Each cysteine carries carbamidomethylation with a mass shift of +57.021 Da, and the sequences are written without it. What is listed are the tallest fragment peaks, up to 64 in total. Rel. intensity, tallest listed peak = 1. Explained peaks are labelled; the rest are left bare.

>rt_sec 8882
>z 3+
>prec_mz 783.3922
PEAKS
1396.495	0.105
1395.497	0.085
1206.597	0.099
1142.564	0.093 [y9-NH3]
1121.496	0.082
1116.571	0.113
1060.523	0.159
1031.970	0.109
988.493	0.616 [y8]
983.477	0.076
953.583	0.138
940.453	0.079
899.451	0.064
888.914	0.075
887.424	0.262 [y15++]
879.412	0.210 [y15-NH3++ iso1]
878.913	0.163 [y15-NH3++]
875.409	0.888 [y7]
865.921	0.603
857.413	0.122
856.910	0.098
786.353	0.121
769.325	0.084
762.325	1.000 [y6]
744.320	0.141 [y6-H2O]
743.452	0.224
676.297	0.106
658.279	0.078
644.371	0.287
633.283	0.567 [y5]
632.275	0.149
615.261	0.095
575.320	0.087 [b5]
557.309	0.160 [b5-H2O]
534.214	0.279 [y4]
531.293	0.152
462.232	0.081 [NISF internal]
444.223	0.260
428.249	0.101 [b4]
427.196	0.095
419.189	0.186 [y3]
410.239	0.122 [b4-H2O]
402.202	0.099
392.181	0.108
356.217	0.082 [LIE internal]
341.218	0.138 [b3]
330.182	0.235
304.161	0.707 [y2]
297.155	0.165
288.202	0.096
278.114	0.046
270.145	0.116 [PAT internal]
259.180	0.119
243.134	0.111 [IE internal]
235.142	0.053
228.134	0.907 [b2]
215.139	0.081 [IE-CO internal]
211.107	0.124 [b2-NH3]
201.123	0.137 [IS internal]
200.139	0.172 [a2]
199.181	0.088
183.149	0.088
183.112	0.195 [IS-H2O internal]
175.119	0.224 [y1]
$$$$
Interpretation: LNISFPATGCQK[Carbamyl]LIEVDDER
Match probability: 0.99
Formula: C100H162N28O35S
Calculated mass: 2347.1478 Da
Mass error: +3.0 ppm
Matched intensity: 63%
Backbone bonds with an ion: 12 of 19
Protein match: Small ribosomal subunit protein eS6 (RPS6, P62753)
Residues: 3-22
Measured neutral mass: 2347.155 Da
Order not shown by the fragments: L1-N2, P6-K12

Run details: Sample organism: Homo sapiens. The protease used was trypsin. The technique used to fragment the peptides was HCD.